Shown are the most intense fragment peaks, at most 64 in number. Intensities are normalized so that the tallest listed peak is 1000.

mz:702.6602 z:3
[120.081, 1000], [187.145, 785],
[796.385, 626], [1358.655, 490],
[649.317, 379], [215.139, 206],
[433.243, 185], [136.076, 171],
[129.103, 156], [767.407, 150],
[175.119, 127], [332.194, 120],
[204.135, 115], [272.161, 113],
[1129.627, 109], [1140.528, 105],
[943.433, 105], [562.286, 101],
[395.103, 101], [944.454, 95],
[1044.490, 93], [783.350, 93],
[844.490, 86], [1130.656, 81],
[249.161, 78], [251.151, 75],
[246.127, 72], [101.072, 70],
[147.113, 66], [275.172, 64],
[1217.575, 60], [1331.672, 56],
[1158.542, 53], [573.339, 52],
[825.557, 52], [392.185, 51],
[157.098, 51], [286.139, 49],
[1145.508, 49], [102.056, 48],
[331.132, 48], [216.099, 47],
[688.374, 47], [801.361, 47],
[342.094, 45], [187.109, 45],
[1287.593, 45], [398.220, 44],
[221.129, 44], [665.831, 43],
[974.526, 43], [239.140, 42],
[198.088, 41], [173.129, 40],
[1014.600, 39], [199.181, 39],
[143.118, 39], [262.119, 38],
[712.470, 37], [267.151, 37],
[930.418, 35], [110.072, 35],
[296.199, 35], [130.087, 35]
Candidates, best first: {"TIGVEDDAFNTFFSETGAGK": 0.99}
Chemical formula: C93H136N22O34; Bonds covered: 12 of 19; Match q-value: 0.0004; Protein: Tubulin alpha chain (TB927.1.2340, Q4GYY5); Species: Trypanosoma brucei; Neutral mass: 2104.959 Da
Marked peaks: 120.08 is immonium F, 187.15 is a2, 796.39 is y8, 1358.66 is y13-H2O, 649.32 is y7, 215.14 is b2, 433.24 is y5, 129.10 is y1-H2O, 332.19 is y4, 204.14 is y2, 272.16 is b3, 1140.53 is y11-H2O, 562.29 is y6, 783.35 is b8-H2O, 147.11 is y1, 275.17 is y3, 1158.54 is y11, 157.10 is int(GV), 286.14 is int(GVE), 1145.51 is b11-H2O, 102.06 is immonium E, 216.10 is int(NT), 801.36 is b8, 187.11 is y2-NH3, 1287.59 is y12-H2O, 198.09 is int(NT-H2O), 262.12 is int(FN), 930.42 is b9-H2O, 130.09 is y1-NH3

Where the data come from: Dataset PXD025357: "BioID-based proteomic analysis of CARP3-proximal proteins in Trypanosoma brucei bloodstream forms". Derived from Trypanosoma brucei. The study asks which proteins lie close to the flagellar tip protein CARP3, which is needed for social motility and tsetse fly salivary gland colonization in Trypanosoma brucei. The peptides result from digestion with trypsin. Spectra were acquired on Q Exactive. Fragment peaks have been charge-reduced to 1+ wherever their charge could be determined.